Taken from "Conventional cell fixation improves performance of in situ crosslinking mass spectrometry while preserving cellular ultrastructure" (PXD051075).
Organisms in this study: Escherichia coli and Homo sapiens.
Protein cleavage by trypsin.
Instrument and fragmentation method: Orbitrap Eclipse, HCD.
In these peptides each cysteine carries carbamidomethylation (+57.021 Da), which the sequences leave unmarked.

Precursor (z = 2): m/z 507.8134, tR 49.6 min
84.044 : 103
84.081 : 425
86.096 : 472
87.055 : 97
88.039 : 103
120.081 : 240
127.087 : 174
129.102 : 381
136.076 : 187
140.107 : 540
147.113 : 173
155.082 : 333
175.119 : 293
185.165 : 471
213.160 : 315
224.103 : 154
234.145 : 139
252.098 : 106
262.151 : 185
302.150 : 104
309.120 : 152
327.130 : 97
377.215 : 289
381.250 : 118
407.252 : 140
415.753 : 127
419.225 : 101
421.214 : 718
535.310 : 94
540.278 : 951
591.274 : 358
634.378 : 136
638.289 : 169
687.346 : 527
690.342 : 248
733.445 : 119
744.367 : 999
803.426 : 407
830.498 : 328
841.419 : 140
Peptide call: K[Propionyl]PVVSTISK (0.70); else another sequence or form (0.30)
Observed mass: 1013.612 Da
Assigned peaks: 86.096: immonium L/I; 84.081: immonium K-17; 129.102: y1-18; 830.498: y8; 147.113: y1; 234.145: y2; 634.378: y6; 415.753: y8(2+); 733.445: y7; 381.250: b3; 535.310: y5